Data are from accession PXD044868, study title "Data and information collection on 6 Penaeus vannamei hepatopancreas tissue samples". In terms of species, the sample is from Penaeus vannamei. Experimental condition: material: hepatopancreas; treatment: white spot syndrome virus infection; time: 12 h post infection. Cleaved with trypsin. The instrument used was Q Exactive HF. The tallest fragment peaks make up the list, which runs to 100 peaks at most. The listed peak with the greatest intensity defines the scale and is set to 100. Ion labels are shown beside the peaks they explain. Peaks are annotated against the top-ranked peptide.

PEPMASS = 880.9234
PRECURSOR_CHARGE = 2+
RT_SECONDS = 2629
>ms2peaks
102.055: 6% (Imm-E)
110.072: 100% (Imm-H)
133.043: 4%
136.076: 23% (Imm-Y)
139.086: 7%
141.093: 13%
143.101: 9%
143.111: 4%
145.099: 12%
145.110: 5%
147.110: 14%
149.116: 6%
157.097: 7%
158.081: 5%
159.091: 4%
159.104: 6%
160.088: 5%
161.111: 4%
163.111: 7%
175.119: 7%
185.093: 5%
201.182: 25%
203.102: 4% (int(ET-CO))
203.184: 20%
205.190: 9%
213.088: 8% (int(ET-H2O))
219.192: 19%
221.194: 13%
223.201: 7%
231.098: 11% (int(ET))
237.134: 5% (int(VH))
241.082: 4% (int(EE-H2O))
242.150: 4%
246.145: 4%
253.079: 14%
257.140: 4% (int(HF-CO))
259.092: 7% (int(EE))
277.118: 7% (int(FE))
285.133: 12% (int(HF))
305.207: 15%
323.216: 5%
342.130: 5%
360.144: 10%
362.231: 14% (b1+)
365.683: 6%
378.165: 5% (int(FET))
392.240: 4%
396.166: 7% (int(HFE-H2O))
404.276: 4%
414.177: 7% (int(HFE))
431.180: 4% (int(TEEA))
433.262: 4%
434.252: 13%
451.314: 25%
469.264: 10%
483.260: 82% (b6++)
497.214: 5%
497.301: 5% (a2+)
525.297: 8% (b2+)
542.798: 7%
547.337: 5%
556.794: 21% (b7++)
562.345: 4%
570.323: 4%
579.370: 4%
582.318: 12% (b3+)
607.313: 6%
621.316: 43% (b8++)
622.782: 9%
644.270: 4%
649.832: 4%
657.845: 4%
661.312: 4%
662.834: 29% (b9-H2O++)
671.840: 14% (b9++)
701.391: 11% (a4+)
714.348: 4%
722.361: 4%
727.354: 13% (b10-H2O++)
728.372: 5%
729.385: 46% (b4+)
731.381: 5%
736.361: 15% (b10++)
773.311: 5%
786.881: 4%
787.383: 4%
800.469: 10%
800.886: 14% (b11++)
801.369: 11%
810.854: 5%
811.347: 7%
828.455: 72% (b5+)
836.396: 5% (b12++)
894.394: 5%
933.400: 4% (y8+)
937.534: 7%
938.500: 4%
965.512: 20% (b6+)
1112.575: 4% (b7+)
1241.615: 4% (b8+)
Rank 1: (itraq8)-GYGFVHFETEEAA 99%
PTMs: an iTRAQ 8-plex tag on the N-terminus; Elemental formula: C74[13C]7H113N18[15N]O25; Calculated monoisotopic mass: 1759.8360 Da; Precursor mass error: -2.1 ppm; Matched intensity: 58%; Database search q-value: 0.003; Precursor neutral mass: 1759.832 Da; Specificity: one end was not made by the enzyme; Residues whose order the peaks leave open: none